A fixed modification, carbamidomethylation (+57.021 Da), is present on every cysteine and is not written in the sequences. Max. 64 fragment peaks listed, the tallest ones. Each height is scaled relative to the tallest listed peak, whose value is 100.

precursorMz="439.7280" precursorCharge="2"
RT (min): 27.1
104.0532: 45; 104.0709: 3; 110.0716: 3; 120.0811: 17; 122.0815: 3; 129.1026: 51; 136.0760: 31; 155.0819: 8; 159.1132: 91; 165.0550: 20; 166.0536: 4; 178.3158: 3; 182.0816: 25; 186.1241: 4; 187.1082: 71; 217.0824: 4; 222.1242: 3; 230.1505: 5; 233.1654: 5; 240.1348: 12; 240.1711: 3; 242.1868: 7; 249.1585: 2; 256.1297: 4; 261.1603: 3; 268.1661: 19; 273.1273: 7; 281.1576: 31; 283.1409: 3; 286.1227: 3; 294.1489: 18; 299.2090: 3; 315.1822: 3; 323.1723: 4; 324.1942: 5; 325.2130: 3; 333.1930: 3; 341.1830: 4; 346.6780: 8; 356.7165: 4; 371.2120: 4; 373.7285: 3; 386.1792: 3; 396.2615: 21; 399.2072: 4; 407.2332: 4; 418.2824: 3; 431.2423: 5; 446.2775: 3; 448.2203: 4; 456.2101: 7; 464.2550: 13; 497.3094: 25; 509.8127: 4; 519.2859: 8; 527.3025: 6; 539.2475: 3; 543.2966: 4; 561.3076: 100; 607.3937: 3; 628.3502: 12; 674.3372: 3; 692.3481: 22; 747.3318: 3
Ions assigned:
| m/z | ion |
|---|---|
| 166.0536 | y1 |
| 294.1489 | y2 |
| 407.2332 | y3 |
| 464.2550 | y4 |
| 561.3076 | y5 |
| 281.1576 | y5^2 |
| 692.3481 | y6 |
| 346.6780 | y6^2 |
| 187.1082 | b2 |
| 230.1505 | y2-64 |
| 497.3094 | y5-64 |
| 249.1585 | y5-64^2 |
| 628.3502 | y6-64 |
| 159.1132 | a2 |
| 155.0819 | int PG |
| 242.1868 | int LK |
| 268.1661 | int PGL |
| 286.1227 | int MPG |
| 299.2090 | int GLK |
| 396.2615 | int PGLK |
| 399.2072 | int MPGL |
| 104.0532 | imm M |
Interpretation: SVMPGLKM(+15.99) (near certain)
Chemical formula: C37H67N9O11S2; Error: +1.5 ppm; Bond coverage: 6 of 7; Protein match: Inter-alpha-trypsin inhibitor heavy chain H4 (ITIH4, Q14624); Cleavage: one end was not made by the enzyme; Order not shown by the fragments: S1-V2

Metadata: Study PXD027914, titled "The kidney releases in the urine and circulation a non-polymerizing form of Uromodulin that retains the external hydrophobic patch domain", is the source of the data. Origin (species): Homo sapiens. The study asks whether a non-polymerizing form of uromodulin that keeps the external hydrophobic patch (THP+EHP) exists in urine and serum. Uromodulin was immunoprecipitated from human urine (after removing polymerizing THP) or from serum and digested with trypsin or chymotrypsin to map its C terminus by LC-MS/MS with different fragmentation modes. Conditions of this sample: method: Orbitrap Fusion Lumos, chymotrypsin digest, EThcD. Cleavage enzyme: chymotrypsin. MS/MS fragmentation: HCD.